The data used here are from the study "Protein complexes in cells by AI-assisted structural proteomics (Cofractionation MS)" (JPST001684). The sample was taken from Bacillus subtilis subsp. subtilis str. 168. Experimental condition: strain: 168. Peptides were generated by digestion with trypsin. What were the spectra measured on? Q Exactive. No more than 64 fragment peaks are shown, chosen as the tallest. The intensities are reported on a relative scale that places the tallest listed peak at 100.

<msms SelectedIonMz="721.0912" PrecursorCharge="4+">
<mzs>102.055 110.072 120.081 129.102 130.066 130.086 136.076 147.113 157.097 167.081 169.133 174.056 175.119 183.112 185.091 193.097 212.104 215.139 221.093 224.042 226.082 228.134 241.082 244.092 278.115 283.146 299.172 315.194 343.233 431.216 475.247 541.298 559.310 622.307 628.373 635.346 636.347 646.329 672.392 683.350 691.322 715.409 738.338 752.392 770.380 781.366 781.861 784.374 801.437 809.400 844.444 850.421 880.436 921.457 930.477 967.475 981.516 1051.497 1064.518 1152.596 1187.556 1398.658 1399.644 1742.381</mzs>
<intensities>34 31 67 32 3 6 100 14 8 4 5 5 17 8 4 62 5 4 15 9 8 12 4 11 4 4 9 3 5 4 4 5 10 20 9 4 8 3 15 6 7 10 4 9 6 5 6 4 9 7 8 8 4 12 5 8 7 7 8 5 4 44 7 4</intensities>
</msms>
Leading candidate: KITDTIEENEFYPNHEAIDFYHR
Posterior probability: 0.99
Also possible: none
Modified residues: none; Chemical formula: C130H185N33O42; Monoisotopic mass: 2880.3355 Da; Precursor mass error: +0.1 ppm; Backbone bonds with an ion: 13 of 22; Source protein: Aryl-phospho-beta-D-glucosidase BglA (bglA, P42973); Taxon: Bacillus subtilis
Assigned peaks: 102.06 E immonium | 110.07 H immonium | 120.08 F immonium | 136.08 Y immonium | 175.12 y1 | 212.10 int PN | 215.14 int IT | 226.08 int EN-H2O | 244.09 int EN | 343.23 b3 | 431.22 int ITDT | 475.25 y3 | 541.30 b5-H2O | 559.31 b5 | 622.31 y4 | 672.39 b6 | 691.32 y11-NH3^2 | 781.37 y12^2 | 781.86 y12^2+i | 801.44 b7 | 850.42 y6 | 921.46 y7 | 930.48 b8 | 1187.56 y9 | 1398.66 y11